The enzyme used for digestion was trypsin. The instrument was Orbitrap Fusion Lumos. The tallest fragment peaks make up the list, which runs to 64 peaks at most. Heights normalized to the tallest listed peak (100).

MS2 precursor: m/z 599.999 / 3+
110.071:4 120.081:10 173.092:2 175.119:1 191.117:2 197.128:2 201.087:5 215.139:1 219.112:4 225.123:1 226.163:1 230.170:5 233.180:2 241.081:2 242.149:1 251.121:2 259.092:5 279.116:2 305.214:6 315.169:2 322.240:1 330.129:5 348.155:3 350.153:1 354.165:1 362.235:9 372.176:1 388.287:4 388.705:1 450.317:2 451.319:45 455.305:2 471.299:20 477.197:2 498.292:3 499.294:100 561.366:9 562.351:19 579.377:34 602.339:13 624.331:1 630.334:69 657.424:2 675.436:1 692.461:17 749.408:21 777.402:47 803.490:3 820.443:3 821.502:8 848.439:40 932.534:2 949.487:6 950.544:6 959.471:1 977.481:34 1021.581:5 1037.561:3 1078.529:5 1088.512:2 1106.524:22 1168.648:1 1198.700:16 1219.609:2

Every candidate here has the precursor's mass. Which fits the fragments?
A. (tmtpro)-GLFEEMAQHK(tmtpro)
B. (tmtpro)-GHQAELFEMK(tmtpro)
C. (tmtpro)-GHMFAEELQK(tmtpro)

Choose C, (tmtpro)-GHMFAEELQK(tmtpro).

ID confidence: very high
Marked peaks:
m/z 110.07: immonium H
m/z 120.08: immonium F
m/z 173.09: internal AE-CO
m/z 191.12: internal FA-CO
m/z 201.09: internal AE
m/z 219.11: internal FA
m/z 226.16: y1++
m/z 241.08: internal EE-H2O
m/z 242.15: internal LQ
m/z 251.12: internal MF-CO
m/z 259.09: internal EE
m/z 279.12: internal MF
m/z 305.21: intact tag
m/z 330.13: internal AEE
m/z 348.16: internal FAE
m/z 350.15: internal MFA
m/z 354.17: internal EEL-H2O
m/z 362.24: b1
m/z 372.18: internal EEL
m/z 451.32: y1
m/z 471.30: a2
m/z 477.20: internal FAEE
m/z 499.29: b2
m/z 561.37: y2-H2O
m/z 562.35: y2-NH3
m/z 579.38: y2
m/z 602.34: a3
m/z 630.33: b3
m/z 675.44: y3-NH3
m/z 692.46: y3
m/z 749.41: a4
m/z 777.40: b4
m/z 803.49: y4-H2O
m/z 820.44: a5
m/z 821.50: y4
m/z 848.44: b5
m/z 932.53: y5-H2O
m/z 949.49: a6
m/z 950.54: y5
m/z 959.47: b6-H2O
m/z 977.48: b6
m/z 1021.58: y6
m/z 1078.53: a7
m/z 1088.51: b7-H2O
m/z 1106.52: b7
m/z 1168.65: y7
m/z 1219.61: b8